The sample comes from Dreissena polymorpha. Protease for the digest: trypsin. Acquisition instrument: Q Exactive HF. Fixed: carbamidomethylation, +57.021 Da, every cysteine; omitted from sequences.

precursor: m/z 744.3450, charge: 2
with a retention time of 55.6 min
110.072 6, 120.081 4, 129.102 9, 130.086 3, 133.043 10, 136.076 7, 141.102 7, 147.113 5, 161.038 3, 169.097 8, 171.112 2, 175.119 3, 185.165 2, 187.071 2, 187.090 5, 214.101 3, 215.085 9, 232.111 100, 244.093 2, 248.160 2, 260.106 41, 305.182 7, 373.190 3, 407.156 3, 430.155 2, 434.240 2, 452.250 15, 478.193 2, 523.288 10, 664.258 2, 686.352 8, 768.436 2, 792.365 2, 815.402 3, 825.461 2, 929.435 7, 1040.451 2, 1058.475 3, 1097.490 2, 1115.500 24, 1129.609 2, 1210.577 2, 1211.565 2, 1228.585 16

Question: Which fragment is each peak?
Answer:
120.081	imm F
129.102	y1-H2O
130.086	y1-NH3
133.043	a1
136.076	imm Y
147.113	y1
171.112	internal-IG
187.071	internal-GE
232.111	a2
244.093	internal-EN
248.160	y2
260.106	b2
305.182	y3
373.190	b3
407.156	internal-NEY
430.155	internal-GENE
434.240	y4-H2O
452.250	y4
478.193	internal-NEYA
523.288	y5
686.352	y6
929.435	y8
1058.475	y9
1097.490	y10-H2O
1115.500	y10
1210.577	y11-H2O
1211.565	y11-NH3
1228.585	y11

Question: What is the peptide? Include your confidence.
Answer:
- CVIGENEYAFGTK (near certain)

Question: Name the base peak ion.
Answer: It is a2 at m/z 232.111: the first 2 residues (CV), charge 1+, minus CO.

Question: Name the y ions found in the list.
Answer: y1, y2, y3, y4, y5, y6, y8, y9, y10 and y11.